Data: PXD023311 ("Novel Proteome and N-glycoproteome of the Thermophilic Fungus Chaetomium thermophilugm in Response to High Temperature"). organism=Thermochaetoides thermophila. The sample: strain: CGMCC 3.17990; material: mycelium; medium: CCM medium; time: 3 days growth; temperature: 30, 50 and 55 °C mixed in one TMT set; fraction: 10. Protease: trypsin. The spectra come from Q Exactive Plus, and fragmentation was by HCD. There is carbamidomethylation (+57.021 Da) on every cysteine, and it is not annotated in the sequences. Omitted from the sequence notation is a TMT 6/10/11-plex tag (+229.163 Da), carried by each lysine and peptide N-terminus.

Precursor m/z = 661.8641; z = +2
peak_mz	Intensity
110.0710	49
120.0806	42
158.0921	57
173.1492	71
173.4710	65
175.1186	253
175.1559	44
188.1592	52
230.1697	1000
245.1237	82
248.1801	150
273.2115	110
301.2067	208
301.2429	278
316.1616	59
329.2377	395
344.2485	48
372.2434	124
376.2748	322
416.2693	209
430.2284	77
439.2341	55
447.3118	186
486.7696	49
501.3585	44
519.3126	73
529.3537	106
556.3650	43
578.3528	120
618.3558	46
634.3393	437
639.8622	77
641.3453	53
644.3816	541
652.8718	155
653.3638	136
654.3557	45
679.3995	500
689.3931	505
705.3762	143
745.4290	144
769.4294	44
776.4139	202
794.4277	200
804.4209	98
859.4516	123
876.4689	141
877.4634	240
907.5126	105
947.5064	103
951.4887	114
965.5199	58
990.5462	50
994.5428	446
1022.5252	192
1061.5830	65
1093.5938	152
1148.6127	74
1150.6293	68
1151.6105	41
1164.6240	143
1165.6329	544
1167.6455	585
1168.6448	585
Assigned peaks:
175.1186  y1 +R
618.3558  y6
689.3931  y7 +A
804.4209  y8 +D
951.4887  y9 +F
1022.5252  y10 +A
301.2067  b1 +A
372.2434  b2 +A
519.3126  b3 +F
634.3393  b4 +D
705.3762  b5 +A
776.4139  b6 +A
877.4634  b7 +T
990.5462  b8 +L
1061.5830  b9 +A
1148.6127  b10 +S
158.0921  y1-NH3
245.1237  y2-NH3
316.1616  y3-NH3
859.4516  b7-H2O
273.2115  a1
344.2485  a2
120.0806  imm. F
230.1697  cleaved tag
Peptide: AAFDAATLASR, probability 99%
Mods: only the fixed ones; Formula: C55[13C]4H96N15[15N]O18; Explained intensity: 38%; Backbone bonds with an ion: 10 of 10; From protein: ERT1/acuK family PAS domain-containing protein (CTHT_0001540, G0RZ33); Observed mass: 1321.714 Da
Apparently also in the isolation window: VSLDTMAK/2 at m/z 661.89, with y1 376.2748, b2 416.2693, y2 447.3118, b3 529.3537, y3 578.3528, b4 644.3816, y4 679.3995, b5 745.4290, y5 794.4277, b6 876.4689, y6 907.5126, b7 947.5064, y7 994.5428